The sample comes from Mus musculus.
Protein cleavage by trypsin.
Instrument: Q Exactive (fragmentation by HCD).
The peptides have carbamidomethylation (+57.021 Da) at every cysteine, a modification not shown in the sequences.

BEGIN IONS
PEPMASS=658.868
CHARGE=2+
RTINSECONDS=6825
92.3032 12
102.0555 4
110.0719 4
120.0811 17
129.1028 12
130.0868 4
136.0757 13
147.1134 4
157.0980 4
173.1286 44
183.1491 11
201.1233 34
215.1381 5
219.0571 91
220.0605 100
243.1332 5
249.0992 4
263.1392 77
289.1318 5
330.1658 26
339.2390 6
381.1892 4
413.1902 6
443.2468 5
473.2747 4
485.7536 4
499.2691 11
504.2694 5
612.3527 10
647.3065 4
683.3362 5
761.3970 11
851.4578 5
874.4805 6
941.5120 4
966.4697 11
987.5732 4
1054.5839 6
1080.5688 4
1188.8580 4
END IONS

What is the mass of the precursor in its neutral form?
1315.721 Da, i.e. (m/z − 1.00728) × 2.

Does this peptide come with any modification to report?
None to report.

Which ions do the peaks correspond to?
263.1392 = y2; 473.2747 = y4; 761.3970 = y6; 874.4805 = y7; 987.5732 = y8; 201.1233 = b2; 330.1658 = b3; 443.2468 = b4; 941.5120 = b8; 1054.5839 = b9; 173.1286 = a2; 215.1381 = int. LE-CO; 243.1332 = int. LE; 289.1318 = int. CK; 339.2390 = int. KPI; 499.2691 = int. LCKP; 102.0555 = imm. E; 120.0811 = imm. F

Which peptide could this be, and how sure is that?
SLEILCKPIPF [0.99]

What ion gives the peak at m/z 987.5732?
It is y8 at m/z 987.5732: the last 8 residues (ILCKPIPF), charge 1+.

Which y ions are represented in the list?
y2, y4, y6, y7 and y8.

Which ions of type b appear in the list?
b2, b3, b4, b8 and b9.